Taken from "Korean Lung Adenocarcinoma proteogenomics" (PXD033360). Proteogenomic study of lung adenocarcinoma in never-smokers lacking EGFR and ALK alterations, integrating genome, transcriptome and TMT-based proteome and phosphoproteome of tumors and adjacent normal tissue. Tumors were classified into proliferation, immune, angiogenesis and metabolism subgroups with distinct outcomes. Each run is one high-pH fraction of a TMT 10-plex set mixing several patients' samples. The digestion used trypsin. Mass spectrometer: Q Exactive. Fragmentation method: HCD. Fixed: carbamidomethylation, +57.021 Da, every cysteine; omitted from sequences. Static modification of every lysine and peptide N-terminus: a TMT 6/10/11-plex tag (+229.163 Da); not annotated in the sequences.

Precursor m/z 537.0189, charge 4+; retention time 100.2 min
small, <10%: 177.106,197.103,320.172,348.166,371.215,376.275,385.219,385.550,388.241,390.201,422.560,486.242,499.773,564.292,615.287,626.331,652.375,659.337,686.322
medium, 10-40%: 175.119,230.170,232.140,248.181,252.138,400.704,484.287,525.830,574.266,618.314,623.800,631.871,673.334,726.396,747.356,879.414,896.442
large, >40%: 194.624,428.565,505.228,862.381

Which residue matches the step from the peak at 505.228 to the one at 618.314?
Gap of 113.086 observed, consistent with residue mass 113.084 for leucine or isoleucine (L/I).

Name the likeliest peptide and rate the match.
CDLEDERVVPAEDGRR, 0.99

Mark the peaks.
ion	m/z
y(1)	175.119
y(3)++	194.624
intact tag	230.170
y(4)++	252.138
y(3)-NH3	371.215
int ERV	385.219
y(10)+++	385.550
y(3)	388.241
b(1)	390.201
y(7)++	400.704
y(11)+++	428.565
int ERVV	484.287
y(4)-NH3	486.242
y(9)++	499.773
b(2)	505.228
b(7)++	574.266
y(5)-NH3	615.287
b(3)	618.314
b(8)++	623.800
b(9)++	673.334
y(6)-NH3	686.322
b(4)	747.356
b(5)	862.381
b(13)++	879.414

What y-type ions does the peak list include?
y1, y3, y4, y7, y9, y10 and y11.

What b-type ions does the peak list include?
b1, b2, b3, b4, b5, b7, b8, b9 and b13.

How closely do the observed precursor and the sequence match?
The calculated m/z equals 537.0194; accordingly, the error equals -0.9 ppm.

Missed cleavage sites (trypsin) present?
2 skipped, after R7 and R15.